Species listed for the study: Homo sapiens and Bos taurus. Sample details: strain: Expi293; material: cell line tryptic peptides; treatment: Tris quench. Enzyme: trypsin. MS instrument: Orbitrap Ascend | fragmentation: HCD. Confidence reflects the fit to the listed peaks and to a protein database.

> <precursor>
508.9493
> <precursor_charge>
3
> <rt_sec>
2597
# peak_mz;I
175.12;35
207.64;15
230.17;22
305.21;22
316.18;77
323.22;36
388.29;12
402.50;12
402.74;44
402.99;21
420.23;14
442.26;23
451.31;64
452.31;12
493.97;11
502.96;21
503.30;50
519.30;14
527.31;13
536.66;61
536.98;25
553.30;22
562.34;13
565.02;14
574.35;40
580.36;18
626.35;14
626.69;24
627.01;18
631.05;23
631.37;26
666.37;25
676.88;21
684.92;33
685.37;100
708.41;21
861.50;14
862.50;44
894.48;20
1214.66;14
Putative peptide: [TMTpro]-DVFIDSGGVRR
ID confidence: 99%
Modifications: a TMTpro tag on the N-terminus
Elemental formula: C60[13C]7H110N18[15N]2O20
Calculated mass: 1523.8381 Da
Intensity explained: 19%
Backbone bonds with an ion: 5 of 10
Protein's organism: Homo sapiens
Observed mass: 1523.826 Da
Assignments: 175.12 (y1), 316.18 (y6(2+)), 553.30 (y10(2+)), 519.30 (b2), 666.37 (b3), 894.48 (b5), 305.21 (intact tag)